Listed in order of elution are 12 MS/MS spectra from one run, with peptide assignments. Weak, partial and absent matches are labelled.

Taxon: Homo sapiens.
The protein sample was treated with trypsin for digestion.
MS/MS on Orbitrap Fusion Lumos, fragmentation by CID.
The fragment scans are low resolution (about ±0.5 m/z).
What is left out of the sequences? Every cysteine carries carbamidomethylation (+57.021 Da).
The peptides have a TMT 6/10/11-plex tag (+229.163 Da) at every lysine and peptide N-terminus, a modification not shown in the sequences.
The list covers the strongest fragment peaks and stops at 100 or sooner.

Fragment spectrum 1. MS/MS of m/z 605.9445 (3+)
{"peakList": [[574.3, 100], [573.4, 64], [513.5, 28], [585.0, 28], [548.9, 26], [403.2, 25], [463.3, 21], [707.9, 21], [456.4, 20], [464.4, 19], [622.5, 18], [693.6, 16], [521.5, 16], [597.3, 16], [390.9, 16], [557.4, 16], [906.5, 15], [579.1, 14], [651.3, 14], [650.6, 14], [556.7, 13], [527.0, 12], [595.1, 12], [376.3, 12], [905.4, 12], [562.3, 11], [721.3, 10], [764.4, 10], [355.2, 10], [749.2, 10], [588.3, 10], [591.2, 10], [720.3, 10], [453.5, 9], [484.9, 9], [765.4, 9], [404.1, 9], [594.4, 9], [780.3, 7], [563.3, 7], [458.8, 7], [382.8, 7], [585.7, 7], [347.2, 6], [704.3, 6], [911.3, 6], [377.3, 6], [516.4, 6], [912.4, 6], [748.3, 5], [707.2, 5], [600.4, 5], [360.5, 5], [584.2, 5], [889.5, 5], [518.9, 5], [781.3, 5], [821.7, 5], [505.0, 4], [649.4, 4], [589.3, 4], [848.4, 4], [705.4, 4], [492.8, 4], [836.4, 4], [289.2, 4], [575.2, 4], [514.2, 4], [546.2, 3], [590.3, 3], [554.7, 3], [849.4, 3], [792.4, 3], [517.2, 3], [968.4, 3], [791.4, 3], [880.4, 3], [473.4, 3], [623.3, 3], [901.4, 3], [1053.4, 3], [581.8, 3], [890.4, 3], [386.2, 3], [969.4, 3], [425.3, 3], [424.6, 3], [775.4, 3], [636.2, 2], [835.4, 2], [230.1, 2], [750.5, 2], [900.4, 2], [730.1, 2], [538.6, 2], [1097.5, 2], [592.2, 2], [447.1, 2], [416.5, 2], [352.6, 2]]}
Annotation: {"y2": 289.2, "y3": 403.2, "y4": 516.4, "y5": 573.4, "y6": 720.3, "y7": 791.4, "y8": 848.4, "y9": 905.4, "y9++": 453.5, "b5": 780.3, "b6": 911.3, "b7": 968.4, "b7++": 484.9, "b8++": 513.5, "b9++": 548.9, "b10++": 622.5, "b13++": 764.4, "y3 iso1": 404.1, "b5 iso1": 781.3}
Match: MGQM(diox)AMGGAM(ox)GINNR
Confidence: 70%
Other candidates: M(diox)GQMAMGGAM(ox)GINNR, 15%
Localization is not certain.

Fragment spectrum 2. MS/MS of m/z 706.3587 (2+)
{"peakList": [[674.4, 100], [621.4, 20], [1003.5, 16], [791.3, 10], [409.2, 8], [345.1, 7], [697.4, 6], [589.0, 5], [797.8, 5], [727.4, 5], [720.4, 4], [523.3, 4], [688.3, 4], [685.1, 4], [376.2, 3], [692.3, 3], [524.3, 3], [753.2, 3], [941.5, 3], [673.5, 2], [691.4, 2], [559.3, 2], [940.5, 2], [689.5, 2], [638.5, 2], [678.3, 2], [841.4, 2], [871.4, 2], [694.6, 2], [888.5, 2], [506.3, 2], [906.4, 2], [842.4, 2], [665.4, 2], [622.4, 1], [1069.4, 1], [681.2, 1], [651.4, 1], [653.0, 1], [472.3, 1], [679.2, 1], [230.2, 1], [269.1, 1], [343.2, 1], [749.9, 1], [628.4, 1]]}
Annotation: {"y3": 409.2, "y7": 791.3, "b3": 621.4, "b4": 720.4, "b7": 1003.5, "prec-H2O++": 697.4, "b3 iso1": 622.4}
Match: LYDVPAN(deam)SM(ox)R
Confidence: 99%

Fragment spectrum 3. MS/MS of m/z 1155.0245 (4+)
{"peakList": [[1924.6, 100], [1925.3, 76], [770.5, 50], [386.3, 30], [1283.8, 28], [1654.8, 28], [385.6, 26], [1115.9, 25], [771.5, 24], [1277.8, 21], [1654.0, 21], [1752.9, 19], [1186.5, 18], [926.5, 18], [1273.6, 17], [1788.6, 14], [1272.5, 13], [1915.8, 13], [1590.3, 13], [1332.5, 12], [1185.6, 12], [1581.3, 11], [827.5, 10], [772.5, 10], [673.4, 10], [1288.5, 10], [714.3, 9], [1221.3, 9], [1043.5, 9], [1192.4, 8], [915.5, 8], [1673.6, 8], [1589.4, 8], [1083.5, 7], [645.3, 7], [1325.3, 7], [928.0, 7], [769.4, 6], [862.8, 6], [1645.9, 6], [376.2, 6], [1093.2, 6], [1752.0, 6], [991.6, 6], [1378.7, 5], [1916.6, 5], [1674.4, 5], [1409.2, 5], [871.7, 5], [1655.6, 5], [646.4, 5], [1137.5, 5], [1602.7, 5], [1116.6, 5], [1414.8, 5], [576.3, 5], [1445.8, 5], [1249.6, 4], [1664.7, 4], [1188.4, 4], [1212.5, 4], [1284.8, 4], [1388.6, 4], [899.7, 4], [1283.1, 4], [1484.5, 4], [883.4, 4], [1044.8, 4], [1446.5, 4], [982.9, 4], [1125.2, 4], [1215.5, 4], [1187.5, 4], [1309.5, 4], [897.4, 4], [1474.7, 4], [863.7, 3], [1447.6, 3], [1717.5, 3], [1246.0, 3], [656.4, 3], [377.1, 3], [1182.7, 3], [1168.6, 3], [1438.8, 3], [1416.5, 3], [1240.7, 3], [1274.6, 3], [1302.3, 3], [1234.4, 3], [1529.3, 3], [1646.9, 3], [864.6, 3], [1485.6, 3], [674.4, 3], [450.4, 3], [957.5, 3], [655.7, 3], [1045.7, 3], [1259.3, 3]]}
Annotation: {"y1": 376.2, "y3": 576.3, "y4": 673.4, "y5": 770.5, "y5++": 385.6, "y6": 899.7, "y8": 1043.5, "y29+++": 1115.9, "b4": 645.3, "b9": 1186.5, "b10": 1273.6, "b28++": 1654.0, "b34++": 1924.6, "a5": 714.3, "y4 iso1": 674.4, "y5 iso1": 771.5, "b9 iso1": 1187.5, "b10 iso1": 1274.6}
Match: ASEQPEN(deam)AESPDNEDGDCEETTEEAGREPVASGEPPTVK
Confidence: 45%
Other candidates: ASEQPENAESPDN(deam)EDGDCEETTEEAGREPVASGEPPTVK, 30%
Localization is not certain.

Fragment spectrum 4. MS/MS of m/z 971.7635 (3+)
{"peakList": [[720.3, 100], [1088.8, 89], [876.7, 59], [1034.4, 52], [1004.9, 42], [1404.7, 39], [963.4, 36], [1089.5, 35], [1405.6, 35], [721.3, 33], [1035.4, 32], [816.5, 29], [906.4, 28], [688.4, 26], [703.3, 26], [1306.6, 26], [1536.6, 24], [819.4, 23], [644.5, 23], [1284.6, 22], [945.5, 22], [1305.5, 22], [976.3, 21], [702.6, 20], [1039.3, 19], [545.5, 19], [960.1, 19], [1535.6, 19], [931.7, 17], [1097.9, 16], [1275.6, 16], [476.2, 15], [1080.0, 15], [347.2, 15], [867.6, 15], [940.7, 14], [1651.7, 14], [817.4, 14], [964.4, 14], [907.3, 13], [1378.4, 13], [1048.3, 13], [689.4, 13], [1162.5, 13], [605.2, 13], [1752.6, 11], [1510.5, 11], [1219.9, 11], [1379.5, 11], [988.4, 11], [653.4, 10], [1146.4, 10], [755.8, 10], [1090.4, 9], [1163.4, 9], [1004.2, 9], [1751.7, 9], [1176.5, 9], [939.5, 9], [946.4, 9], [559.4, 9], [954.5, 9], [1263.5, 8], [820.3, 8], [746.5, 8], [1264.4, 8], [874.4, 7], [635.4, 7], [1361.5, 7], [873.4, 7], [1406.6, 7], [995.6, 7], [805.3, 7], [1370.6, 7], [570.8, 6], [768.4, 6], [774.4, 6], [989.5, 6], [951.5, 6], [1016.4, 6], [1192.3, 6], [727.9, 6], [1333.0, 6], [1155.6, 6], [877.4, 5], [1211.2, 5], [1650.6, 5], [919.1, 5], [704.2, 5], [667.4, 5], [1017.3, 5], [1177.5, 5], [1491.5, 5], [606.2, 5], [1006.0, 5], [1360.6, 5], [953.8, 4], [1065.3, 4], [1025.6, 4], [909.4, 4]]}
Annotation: {"y3": 347.2, "y4": 476.2, "y5": 605.2, "y6": 720.3, "y7": 819.4, "y8": 906.4, "y9": 963.4, "y10": 1034.4, "y11": 1162.5, "y12": 1263.5, "y13": 1378.4, "y14++": 755.8, "b3": 559.4, "b4": 688.4, "b6": 816.5, "b7": 873.4, "b8": 988.4, "b9": 1089.5, "b9++": 545.5, "b10": 1176.5, "b11": 1305.5, "b12": 1404.7, "b13": 1535.6, "b13++": 768.4, "b14": 1650.6, "b15": 1751.7, "b15++": 876.7, "b16++": 940.7, "b18++": 1004.9, "y10-H2O": 1016.4, "y13-H2O": 1360.6, "y18-H2O++": 954.5, "b15-H2O++": 867.6, "b18-H2O++": 995.6, "b20-H2O++": 1088.8, "y6-NH3 or b12++": 703.3, "y5 iso1": 606.2, "b4 iso1": 689.4, "y6 iso1": 721.3, "b6 iso1": 817.4, "y7 iso1": 820.3, "y8 iso1": 907.3, "y9 iso1": 964.4, "b8 iso1": 989.5, "y10 iso1": 1035.4, "b9 iso1": 1090.4, "y11 iso1": 1163.4, "b10 iso1": 1177.5, "y12 iso1": 1264.4, "y13 iso1": 1379.5, "b12 iso1": 1405.6, "b15 iso1": 1752.6}
Match: DTLEGAGDTSEVMDTQAGSVDEEN(deam)GR
Confidence: 95%

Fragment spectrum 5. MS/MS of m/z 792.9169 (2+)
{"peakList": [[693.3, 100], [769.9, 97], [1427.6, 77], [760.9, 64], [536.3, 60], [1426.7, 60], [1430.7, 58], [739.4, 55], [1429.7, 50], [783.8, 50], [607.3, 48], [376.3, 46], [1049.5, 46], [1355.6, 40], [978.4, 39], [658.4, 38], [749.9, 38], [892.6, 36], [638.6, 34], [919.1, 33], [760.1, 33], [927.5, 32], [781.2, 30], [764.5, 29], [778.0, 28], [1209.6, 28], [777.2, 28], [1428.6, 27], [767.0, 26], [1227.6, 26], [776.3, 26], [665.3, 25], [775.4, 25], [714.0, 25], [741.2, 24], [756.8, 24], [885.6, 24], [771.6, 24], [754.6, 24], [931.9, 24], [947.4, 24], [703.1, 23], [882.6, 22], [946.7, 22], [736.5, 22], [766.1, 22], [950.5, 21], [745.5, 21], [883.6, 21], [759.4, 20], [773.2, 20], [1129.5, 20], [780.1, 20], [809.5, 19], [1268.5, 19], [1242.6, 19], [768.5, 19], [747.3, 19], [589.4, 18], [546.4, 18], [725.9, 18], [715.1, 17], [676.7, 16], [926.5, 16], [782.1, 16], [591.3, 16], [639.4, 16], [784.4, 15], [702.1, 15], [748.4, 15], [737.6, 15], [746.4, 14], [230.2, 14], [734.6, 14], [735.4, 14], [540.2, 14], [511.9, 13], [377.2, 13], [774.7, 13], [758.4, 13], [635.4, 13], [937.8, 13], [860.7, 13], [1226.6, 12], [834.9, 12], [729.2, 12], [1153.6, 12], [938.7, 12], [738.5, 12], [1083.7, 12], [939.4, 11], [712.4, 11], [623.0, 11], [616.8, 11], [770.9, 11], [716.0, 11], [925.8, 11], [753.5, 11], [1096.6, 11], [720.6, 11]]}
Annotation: {"y1": 376.3, "y2": 536.3, "y3": 607.3, "y5": 892.6, "y7": 1096.6, "y8": 1153.6, "y9": 1268.5, "b4": 546.4, "b5": 693.3, "b7": 978.4, "b8": 1049.5, "b9": 1209.6, "y4-H2O": 775.4, "a5": 665.3, "prec-H2O++": 783.8, "y1 iso1": 377.2}
Match: SS(fo)GGFVWACK
Confidence: 75%
Other candidates: S(fo)SGGFVWACK, 15%
Localization is not certain.

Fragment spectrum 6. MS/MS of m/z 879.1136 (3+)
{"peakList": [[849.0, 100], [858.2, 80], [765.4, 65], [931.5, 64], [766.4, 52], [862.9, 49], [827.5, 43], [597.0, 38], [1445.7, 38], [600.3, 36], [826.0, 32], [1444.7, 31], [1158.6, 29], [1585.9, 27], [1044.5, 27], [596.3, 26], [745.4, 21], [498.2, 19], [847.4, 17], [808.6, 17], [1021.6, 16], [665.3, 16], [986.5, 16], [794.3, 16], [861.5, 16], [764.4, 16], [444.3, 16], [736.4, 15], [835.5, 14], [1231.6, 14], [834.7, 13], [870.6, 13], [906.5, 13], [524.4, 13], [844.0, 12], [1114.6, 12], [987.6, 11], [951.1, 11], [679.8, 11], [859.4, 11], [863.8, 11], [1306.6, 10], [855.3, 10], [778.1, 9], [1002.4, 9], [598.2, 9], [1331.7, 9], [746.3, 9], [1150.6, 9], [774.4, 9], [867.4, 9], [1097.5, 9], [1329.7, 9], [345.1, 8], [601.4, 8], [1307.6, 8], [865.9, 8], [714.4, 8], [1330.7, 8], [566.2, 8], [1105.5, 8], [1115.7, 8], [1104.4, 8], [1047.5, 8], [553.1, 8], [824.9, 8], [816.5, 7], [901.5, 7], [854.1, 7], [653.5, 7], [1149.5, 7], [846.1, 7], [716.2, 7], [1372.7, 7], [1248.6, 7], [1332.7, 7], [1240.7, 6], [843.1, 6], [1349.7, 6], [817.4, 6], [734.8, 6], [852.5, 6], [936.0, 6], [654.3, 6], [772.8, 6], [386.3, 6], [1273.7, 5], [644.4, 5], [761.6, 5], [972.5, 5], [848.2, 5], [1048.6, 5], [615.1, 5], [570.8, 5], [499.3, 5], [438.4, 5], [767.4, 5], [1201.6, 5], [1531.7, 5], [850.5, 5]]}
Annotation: {"y3": 498.2, "y6": 765.4, "y9": 1047.5, "y9++": 524.4, "y10": 1104.4, "y11++": 596.3, "y12": 1306.6, "y14++": 761.6, "y21+++": 764.4, "b1": 345.1, "b2": 444.3, "b4": 598.2, "b5": 745.4, "b7": 986.5, "b8": 1114.6, "b9": 1201.6, "b10": 1329.7, "b11": 1444.7, "b12": 1531.7, "b16++": 936.0, "b21++": 1231.6, "y15-H2O++": 816.5, "b8-NH3": 1097.5, "b15-H2O++": 862.9, "y3 iso1": 499.3, "b5 iso1": 746.3, "b7 iso1": 987.6, "y9 iso1": 1048.6, "b8 iso1": 1115.7, "y12 iso1": 1307.6, "b10 iso1": 1330.7}
Match: DVPGFLQQSQN(deam)SGPGQPAVWHR
Confidence: 95%

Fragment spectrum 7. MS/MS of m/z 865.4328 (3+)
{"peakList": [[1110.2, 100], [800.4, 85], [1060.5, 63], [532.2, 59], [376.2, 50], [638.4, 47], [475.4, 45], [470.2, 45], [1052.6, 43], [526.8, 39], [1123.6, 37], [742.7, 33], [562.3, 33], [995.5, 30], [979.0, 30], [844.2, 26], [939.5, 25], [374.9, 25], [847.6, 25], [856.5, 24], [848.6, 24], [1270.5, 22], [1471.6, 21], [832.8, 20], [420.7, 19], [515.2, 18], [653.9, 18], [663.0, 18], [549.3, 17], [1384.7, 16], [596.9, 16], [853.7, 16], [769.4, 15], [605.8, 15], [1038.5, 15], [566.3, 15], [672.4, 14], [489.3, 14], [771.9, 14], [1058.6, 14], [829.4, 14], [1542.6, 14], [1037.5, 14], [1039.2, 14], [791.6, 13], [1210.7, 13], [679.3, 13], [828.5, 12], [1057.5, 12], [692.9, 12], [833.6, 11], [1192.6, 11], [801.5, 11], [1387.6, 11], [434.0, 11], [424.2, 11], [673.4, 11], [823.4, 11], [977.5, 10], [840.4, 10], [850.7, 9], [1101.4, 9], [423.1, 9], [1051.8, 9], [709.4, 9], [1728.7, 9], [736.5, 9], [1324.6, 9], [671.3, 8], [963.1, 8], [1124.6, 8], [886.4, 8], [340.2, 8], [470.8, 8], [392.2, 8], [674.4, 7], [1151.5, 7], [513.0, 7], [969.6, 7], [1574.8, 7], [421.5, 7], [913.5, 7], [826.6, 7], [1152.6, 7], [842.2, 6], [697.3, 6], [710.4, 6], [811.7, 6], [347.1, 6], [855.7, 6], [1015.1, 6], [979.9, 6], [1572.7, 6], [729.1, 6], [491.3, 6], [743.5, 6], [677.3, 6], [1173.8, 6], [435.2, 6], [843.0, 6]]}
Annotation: {"y1": 376.2, "y2": 475.4, "y3": 638.4, "y4": 769.4, "y5++": 434.0, "y6": 995.5, "y8": 1270.5, "y9": 1384.7, "y9++": 692.9, "y10": 1471.6, "y10++": 736.5, "y11": 1542.6, "y11++": 771.9, "y12++": 828.5, "b5": 840.4, "b5++": 420.7, "b6": 939.5, "b6++": 470.2, "b7": 1052.6, "b7++": 526.8, "b8": 1123.6, "b8++": 562.3, "b9": 1210.7, "b9++": 605.8, "b10": 1324.6, "b10++": 663.0, "b11++": 742.7, "b12++": 800.4, "b13": 1728.7, "b14++": 913.5, "b15++": 979.0, "b16++": 1060.5, "b17++": 1110.2, "y6-H2O": 977.5, "b3-H2O": 549.3, "b5-NH3": 823.4, "b9-H2O": 1192.6, "b9-H2O++": 596.9, "b10-H2O++": 653.9, "b12-H2O++": 791.6, "b8 iso1": 1124.6}
Match: Q(deam)AHLCVLASNCDEPMYVK
Confidence: 85%

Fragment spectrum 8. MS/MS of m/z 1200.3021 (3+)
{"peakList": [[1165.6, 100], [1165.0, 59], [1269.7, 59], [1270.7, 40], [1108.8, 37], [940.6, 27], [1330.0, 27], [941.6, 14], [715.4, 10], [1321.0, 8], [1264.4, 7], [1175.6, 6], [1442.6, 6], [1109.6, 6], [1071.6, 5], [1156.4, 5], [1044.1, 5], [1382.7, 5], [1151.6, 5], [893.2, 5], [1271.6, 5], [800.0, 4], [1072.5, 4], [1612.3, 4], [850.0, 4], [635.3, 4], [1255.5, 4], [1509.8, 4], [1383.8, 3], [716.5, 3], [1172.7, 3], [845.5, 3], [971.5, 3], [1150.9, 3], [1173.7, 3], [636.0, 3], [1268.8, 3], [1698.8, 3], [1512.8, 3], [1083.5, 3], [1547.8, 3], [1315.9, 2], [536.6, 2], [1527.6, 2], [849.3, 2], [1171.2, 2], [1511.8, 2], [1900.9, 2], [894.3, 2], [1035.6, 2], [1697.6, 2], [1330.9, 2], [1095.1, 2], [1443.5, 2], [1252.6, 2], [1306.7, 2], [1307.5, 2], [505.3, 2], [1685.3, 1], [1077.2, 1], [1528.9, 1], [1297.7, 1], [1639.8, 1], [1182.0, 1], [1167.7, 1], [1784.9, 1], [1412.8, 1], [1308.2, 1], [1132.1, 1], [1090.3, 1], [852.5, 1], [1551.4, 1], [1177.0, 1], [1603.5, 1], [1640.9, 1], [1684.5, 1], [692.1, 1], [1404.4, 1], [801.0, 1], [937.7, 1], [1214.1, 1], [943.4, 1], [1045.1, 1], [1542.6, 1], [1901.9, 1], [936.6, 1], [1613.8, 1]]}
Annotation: {"y4": 715.4, "y6": 940.6, "y8": 1172.7, "y9": 1269.7, "y9++": 635.3, "y10": 1382.7, "y11": 1511.8, "b2": 716.5, "b3": 845.5, "b9": 1527.6, "b10++": 800.0, "b15++": 1044.1, "b16++": 1108.8, "b17++": 1165.0, "b20++": 1330.0, "b25++": 1612.3, "b9-H2O": 1509.8, "b20-H2O++ or b20-NH3++": 1321.0, "y6 iso1": 941.6, "y8 iso1": 1173.7, "y9 iso1": 1270.7, "y10 iso1": 1383.8}
Match: KEEPEPETEAVSSSQEIPTMPQPIEK as its M+1 isotope
Confidence: 95%

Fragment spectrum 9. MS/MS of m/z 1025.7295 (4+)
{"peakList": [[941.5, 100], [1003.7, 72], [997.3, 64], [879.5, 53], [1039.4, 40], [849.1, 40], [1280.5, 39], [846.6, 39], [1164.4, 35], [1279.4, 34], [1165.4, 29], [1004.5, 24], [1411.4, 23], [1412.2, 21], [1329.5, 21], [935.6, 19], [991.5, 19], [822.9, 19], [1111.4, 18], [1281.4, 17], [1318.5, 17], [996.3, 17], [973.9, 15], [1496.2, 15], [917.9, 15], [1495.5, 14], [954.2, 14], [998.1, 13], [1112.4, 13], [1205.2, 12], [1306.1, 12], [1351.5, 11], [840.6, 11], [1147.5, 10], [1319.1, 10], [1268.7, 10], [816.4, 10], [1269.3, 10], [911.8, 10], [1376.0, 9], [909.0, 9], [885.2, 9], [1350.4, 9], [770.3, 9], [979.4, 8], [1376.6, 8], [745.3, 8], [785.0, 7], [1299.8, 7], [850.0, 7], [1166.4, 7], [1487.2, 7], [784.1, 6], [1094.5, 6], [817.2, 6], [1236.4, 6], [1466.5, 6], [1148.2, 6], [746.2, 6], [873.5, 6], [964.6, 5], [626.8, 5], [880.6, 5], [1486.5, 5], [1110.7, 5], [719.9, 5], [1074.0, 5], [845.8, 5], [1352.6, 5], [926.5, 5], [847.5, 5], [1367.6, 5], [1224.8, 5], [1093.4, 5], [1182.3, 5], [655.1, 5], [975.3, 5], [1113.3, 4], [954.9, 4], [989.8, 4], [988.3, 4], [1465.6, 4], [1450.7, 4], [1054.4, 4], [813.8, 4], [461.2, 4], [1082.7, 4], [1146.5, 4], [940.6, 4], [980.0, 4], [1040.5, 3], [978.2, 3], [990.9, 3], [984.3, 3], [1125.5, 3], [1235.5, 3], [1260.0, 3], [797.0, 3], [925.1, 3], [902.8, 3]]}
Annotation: {"y9": 770.3, "y12": 1111.4, "y14": 1279.4, "y15": 1350.4, "y16": 1465.6, "b3": 461.2, "b12++": 849.1, "b14++": 954.2, "b15++": 1003.7, "b16++": 1039.4, "b21++": 1268.7, "b22++": 1318.5, "b23++": 1376.0, "b24++": 1411.4, "b26++": 1495.5, "y11-H2O": 996.3, "y12 iso1": 1112.4}
Match: SGSGPS(ph)LKGEEEPLVASEDGAVDAPAPDEPEGGDGAAP
Confidence: 65%
Other candidates: SGS(ph)GPSLKGEEEPLVASEDGAVDAPAPDEPEGGDGAAP, 15%; S(ph)GSGPSLKGEEEPLVASEDGAVDAPAPDEPEGGDGAAP, 10%
Localization is not certain.

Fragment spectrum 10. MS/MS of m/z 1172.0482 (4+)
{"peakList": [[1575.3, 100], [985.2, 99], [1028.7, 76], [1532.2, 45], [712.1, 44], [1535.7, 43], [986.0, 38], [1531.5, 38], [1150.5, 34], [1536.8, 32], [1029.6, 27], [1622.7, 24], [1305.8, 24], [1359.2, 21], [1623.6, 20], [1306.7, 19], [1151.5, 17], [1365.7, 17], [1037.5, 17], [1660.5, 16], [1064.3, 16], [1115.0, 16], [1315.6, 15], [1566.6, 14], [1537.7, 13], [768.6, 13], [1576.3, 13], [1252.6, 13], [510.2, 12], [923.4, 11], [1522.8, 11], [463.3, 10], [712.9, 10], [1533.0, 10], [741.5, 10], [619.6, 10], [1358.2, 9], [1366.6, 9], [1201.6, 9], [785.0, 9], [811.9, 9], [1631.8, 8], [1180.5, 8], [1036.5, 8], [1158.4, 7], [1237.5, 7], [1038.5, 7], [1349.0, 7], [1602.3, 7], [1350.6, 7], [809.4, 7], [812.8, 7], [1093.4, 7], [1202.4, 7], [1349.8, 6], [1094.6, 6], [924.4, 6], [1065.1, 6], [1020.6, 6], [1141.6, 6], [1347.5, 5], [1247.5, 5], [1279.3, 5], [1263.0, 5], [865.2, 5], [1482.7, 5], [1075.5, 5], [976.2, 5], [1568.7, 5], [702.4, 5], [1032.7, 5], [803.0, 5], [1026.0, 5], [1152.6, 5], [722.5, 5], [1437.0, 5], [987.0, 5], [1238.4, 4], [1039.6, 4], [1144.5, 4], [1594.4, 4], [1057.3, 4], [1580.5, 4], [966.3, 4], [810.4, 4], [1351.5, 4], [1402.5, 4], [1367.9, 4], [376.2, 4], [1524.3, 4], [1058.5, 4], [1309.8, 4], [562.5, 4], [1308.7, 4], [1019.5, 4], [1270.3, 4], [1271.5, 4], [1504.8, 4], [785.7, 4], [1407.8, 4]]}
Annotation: {"y1": 376.2, "y2": 463.3, "y3": 562.5, "y4": 722.5, "y5": 809.4, "y6": 923.4, "y7": 1036.5, "y11++": 741.5, "y12": 1568.7, "y12++": 785.0, "y16++": 985.2, "y17++": 1028.7, "y18++": 1064.3, "y21++": 1201.6, "y23++": 1308.7, "y24++": 1359.2, "y26++": 1482.7, "y27++": 1531.5, "b7": 1037.5, "b8": 1150.5, "b9": 1237.5, "b10": 1365.7, "b11++": 712.1, "b12": 1535.7, "b13++": 811.9, "b24++": 1358.2, "b23-H2O++": 1305.8, "y5 iso1": 810.4, "y6 iso1": 924.4, "b7 iso1": 1038.5, "b8 iso1": 1151.5, "b9 iso1": 1238.4, "b10 iso1": 1366.6, "b12 iso1": 1536.8}
Match: NETMCTALSQGISPCSTLTSSTASPSTDSPCSTLNSCVSK as its M+2 isotope
Confidence: 98%

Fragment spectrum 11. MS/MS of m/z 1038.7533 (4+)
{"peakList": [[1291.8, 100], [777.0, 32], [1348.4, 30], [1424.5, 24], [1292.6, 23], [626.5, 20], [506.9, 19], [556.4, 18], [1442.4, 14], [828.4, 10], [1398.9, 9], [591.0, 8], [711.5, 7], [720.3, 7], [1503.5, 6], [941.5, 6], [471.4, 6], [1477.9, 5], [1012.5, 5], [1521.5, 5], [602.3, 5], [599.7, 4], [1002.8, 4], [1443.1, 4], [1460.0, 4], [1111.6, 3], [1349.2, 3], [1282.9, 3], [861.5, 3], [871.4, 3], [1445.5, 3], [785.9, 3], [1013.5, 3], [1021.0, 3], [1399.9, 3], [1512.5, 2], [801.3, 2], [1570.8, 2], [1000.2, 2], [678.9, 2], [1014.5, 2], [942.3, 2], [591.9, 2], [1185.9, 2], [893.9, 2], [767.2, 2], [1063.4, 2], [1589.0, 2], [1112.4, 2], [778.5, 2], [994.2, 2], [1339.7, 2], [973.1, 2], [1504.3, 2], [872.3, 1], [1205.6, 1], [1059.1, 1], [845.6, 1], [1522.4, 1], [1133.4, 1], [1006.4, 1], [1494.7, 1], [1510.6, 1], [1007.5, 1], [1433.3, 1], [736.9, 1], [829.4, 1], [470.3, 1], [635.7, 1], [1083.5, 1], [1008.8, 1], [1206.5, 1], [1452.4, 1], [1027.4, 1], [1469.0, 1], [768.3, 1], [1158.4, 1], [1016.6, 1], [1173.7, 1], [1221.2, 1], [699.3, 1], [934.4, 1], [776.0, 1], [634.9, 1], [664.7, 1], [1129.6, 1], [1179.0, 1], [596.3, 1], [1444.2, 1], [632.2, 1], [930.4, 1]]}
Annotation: {"y23++": 1291.8, "y24++": 1348.4, "y25++": 1398.9, "y26++": 1442.4, "y27++": 1477.9, "y28++": 1521.5, "b3": 602.3, "b5": 828.4, "b6": 941.5, "b7": 1012.5, "b7++": 506.9, "b8": 1111.6, "b8++": 556.4, "b13": 1570.8, "y13-H2O": 1445.5, "b10-H2O++": 626.5, "b13-H2O++": 777.0, "b5 iso1": 829.4, "b6 iso1": 942.3, "b7 iso1": 1013.5}
Match: EENPEIAVSASTIPEQIQSLSVHDSQGPPNAN(deam)EDYR
Confidence: 45%
Other candidates: EENPEIAVSASTIPEQIQSLSVHDSQGPPN(deam)ANEDYR, 40%
Localization is not certain.

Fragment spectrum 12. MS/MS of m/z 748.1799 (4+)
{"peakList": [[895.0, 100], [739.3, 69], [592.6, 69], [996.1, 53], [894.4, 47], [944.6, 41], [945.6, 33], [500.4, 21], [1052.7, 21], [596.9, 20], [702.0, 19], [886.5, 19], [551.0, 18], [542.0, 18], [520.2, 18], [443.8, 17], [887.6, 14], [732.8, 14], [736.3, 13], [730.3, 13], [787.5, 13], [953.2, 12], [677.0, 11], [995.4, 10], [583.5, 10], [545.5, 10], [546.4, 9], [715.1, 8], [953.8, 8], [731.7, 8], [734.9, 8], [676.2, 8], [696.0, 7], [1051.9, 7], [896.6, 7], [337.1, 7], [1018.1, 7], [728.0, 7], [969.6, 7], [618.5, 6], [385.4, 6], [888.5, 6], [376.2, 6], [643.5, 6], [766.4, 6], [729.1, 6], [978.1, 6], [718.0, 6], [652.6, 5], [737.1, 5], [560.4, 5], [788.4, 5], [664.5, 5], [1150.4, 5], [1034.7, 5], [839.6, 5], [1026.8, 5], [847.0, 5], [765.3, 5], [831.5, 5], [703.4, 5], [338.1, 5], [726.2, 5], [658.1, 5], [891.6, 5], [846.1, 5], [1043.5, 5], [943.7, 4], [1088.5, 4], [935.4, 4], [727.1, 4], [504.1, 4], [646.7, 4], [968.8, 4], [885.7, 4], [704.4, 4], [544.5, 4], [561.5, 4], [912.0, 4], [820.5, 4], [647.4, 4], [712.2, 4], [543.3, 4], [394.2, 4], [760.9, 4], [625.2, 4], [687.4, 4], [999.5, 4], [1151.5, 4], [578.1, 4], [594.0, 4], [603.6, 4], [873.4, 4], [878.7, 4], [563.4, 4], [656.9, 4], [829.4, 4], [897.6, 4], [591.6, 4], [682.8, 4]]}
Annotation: {"y1": 376.2, "y12+++": 545.5, "y14++": 894.4, "y14+++": 596.9, "y15++": 944.6, "y16++": 995.4, "y17+++": 702.0, "b4": 643.5, "b5": 730.3, "b6": 787.5, "b7": 886.5, "b7++": 443.8, "b8": 999.5, "b8++": 500.4, "b9++": 551.0, "b6 iso1": 788.4}
Match: AITQSGVITTPGIIDSHPWPLAQK as its M+1 isotope
Confidence: 99%